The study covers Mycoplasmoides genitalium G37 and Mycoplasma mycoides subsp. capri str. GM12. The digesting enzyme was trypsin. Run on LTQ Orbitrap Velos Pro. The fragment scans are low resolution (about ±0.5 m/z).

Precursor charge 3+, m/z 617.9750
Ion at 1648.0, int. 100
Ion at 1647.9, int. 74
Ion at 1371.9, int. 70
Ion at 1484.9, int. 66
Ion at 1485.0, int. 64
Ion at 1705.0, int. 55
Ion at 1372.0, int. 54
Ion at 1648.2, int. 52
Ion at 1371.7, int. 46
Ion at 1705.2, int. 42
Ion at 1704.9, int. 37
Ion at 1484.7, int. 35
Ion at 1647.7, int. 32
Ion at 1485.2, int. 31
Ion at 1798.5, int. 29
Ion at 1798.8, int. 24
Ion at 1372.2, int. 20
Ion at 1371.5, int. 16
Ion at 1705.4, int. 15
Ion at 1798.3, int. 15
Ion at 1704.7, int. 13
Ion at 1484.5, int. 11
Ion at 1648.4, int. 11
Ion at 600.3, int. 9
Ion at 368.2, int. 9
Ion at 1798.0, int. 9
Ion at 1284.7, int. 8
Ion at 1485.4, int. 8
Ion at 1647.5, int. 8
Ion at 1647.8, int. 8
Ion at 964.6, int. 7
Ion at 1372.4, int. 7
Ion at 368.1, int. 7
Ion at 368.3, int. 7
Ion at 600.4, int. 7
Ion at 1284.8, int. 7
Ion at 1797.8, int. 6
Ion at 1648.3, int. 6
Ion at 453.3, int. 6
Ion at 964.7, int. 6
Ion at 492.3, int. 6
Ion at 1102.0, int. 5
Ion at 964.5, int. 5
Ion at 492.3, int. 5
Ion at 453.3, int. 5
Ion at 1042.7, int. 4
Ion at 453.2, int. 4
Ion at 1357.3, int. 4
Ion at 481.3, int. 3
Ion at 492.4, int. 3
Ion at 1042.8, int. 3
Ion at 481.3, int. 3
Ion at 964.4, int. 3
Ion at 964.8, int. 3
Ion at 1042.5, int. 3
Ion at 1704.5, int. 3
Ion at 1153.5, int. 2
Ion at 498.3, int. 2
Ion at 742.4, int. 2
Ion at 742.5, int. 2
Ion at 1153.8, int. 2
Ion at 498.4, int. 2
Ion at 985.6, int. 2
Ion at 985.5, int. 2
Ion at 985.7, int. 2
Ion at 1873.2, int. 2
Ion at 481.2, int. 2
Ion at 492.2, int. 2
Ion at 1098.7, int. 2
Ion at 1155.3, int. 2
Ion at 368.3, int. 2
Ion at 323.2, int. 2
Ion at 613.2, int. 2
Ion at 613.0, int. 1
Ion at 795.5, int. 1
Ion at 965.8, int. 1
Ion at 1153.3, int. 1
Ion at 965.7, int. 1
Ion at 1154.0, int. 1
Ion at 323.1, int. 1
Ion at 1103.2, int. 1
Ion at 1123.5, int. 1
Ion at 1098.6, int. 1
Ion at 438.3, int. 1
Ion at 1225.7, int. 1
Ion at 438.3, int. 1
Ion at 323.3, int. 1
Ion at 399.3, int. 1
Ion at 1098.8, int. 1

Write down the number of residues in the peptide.
16 residues long.

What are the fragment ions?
{"y8": 985.5, "y9": 1098.6, "y11": 1284.7, "y12": 1371.9, "y13": 1484.9, "y14": 1648.0, "y15": 1705.0, "b3": 368.2, "b4": 481.3, "a4": 453.3}

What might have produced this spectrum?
{"FGYISSVIESLDQEHK": "fairly confident, 90%"}

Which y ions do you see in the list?
y8, y9, y11, y12, y13, y14 and y15.

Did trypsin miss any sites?
Missed sites: 0.

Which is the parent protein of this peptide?
Amidase family protein (TS59_0837, A0AAE2EI44, Mycoplasma mycoides), residues 258 to 273.